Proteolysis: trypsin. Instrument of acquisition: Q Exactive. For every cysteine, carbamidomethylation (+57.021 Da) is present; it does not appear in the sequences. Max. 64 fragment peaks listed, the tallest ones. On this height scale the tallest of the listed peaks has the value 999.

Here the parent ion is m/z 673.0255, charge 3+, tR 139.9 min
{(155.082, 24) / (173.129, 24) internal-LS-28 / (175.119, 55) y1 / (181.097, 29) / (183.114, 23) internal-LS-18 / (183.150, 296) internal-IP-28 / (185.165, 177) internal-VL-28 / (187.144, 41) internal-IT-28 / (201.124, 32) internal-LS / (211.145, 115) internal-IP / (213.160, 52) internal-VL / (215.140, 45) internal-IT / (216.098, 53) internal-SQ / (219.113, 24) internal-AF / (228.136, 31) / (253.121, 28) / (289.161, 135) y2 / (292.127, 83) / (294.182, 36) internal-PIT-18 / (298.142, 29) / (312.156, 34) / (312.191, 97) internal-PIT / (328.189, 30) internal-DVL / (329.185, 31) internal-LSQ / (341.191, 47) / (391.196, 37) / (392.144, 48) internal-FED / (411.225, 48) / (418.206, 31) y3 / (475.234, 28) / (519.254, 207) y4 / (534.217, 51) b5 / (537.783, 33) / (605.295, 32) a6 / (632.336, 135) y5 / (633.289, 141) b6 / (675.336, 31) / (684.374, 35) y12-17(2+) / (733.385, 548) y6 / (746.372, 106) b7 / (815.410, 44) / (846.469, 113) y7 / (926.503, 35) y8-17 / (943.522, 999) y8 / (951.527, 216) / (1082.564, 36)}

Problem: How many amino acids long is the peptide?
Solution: Residues: 18.

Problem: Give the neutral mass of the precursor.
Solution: 2016.055 Da [(m/z − 1.00728) × 3].

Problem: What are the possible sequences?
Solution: AAFEDVLSQIPITITENR
How sure: 0.99
Other contenders: none

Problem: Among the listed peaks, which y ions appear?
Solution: y1, y2, y3, y4, y5, y6, y7 and y8.

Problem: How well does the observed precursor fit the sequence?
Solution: A theoretical m/z of 673.0249 puts the error at +0.9 ppm.